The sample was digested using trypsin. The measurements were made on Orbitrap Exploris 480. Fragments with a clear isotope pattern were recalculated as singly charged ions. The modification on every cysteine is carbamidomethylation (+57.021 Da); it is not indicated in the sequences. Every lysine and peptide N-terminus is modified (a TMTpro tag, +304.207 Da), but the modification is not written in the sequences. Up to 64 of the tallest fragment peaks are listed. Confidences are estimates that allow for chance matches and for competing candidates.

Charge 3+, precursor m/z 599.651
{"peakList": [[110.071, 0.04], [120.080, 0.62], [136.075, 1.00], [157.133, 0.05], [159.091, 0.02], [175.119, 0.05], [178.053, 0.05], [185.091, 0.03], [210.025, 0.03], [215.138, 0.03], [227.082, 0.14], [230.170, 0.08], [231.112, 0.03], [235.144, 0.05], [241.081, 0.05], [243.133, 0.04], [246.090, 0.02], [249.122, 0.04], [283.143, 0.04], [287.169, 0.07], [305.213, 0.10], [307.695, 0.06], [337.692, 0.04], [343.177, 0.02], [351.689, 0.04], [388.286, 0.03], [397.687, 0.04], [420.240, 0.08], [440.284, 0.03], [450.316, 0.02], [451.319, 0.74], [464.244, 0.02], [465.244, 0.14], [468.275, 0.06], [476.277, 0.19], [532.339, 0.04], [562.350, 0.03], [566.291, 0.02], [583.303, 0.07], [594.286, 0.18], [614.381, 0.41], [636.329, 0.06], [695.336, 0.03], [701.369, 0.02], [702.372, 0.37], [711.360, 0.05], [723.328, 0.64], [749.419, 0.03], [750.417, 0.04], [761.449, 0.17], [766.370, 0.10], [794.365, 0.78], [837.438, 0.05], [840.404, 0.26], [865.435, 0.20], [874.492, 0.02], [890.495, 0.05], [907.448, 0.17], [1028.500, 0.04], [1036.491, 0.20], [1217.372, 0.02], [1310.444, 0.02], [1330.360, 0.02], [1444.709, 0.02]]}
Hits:
- CEEALEFYK: 99%
Modifications: only the fixed ones; Molecular formula: C69[13C]14H127N13[15N]4O24S; Calculated mass: 1795.9312 Da; Cleavages seen: 8 of 8; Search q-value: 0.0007
Explained peaks: 451.319: y1, 614.381: y2, 307.695: y2++, 761.449: y3, 890.495: y4, 465.244: b1, 594.286: b2, 723.328: b3, 794.365: b4, 907.448: b5, 1036.491: b6, 566.291: a2, 695.336: a3, 766.370: a4, 215.138: int(LE-CO), 243.133: int(LE), 120.080: F immonium, 136.075: Y immonium, 305.213: intact tag